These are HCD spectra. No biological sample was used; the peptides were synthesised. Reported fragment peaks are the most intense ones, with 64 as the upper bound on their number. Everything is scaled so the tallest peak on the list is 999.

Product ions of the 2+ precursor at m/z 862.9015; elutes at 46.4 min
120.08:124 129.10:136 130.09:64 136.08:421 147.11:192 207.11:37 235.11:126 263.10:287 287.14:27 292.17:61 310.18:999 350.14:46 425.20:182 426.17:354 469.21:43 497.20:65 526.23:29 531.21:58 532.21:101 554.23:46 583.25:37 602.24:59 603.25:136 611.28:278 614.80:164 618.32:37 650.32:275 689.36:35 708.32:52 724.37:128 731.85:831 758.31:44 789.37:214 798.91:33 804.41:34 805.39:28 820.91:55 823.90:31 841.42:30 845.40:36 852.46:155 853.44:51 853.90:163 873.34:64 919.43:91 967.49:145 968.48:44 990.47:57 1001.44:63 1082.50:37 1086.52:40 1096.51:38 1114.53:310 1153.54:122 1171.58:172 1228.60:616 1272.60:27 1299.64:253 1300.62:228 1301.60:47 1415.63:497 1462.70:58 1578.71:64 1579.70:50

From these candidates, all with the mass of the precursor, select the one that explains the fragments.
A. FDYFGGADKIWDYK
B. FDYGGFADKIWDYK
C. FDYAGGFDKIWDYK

C, i.e. FDYAGGFDKIWDYK.

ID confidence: confident, 99%
What each peak is: y2+ (310.18), y12++ (731.85), y10+ (1228.60), b12+ (1415.63), imm Y (136.08), b3+ (426.17), b10+ (1114.53), b2+ (263.10), y4+ (611.28), y11++ (650.32), y11+ (1299.64), y13++ (789.37), y1+ (147.11), y3+ (425.20), y9+ (1171.58), y10++ (614.80), parent-H2O++ (853.90), y6+ (852.46), y7+ (967.49), y1-H2O+ (129.10), y5+ (724.37), a2+ (235.11), imm F (120.08), b4+ (497.20), y1-NH3+ (130.09), b8+ (873.34), b9+ (1001.44), y2-H2O+ (292.17), y12+ (1462.70), b12++ (708.32), b5+ (554.23), internal DYA (350.14), b7+ (758.31), a4+ (469.21), b10-H2O+ (1096.51), a5+ (526.23)